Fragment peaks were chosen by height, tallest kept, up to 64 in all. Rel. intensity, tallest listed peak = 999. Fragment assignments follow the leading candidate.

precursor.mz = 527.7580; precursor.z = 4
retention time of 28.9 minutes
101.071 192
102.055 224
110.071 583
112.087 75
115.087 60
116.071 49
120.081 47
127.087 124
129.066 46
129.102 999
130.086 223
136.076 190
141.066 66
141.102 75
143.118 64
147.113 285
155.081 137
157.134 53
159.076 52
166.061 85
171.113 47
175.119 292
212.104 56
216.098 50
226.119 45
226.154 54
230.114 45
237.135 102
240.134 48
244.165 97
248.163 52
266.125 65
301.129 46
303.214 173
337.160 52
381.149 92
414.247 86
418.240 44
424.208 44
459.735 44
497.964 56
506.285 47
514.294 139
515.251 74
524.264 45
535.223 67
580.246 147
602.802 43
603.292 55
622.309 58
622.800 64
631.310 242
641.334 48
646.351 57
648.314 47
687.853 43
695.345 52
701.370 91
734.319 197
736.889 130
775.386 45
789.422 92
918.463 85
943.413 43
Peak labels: y1 +K (147.113), y2 +T (248.163), y8 (789.422), y9 +E (918.463), y9 2+ (459.735), y12 2+ +GTQ (602.802), y13 2+ +G (631.310), y14 2+ +L (687.853), b3 +AQH (337.160), b5 +QD (580.246), b7 +PG (734.319), b8 2+ +L (424.208), y1-H2O (129.102), y1-NH3 (130.086), y2-NH3 2+ (116.071), y10-NH3 2+ (515.251), y13-H2O 2+ (622.309), y13-NH3 2+ (622.800), int(GGT) (216.098), int(HQD) (381.149), Q immonium (101.071), E immonium (102.055), H immonium (110.071), R-NH3 immonium (112.087)
Candidate: AQHQDPGLGGTQEGARGEATK, probability 0.90
Formula: C85H138N30O33
Monoisotopic mass: 2107.0043 Da
Mass error: -0.6 ppm
Share of listed intensity explained: 56%
Bond coverage: 9 of 20
From protein: DnaJ homolog subfamily B member 2 (DNAJB2, P25686)
Observed mass: 2107.003 Da
Residues whose order the peaks leave open: A1-H3, Q4-D5, P6-G7, G10-Q12, G14-A19

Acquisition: Sample source (organism): Homo sapiens. The study compares the proteins secreted by human tracheal/bronchial epithelial cells (hBEC) and small airway epithelial cells (hSAEC), with and without RSV infection. It profiles both culture supernatants and isolated exosomes. A workflow set up in telomerase-immortalized cells was then applied to three independently derived primary cultures. Culture supernatants and isolated exosomes from mock- or RSV-infected epithelial cells; quantitative shotgun proteomics on a Q Exactive. Enzyme used for proteolysis: trypsin. Ions fragmented via HCD.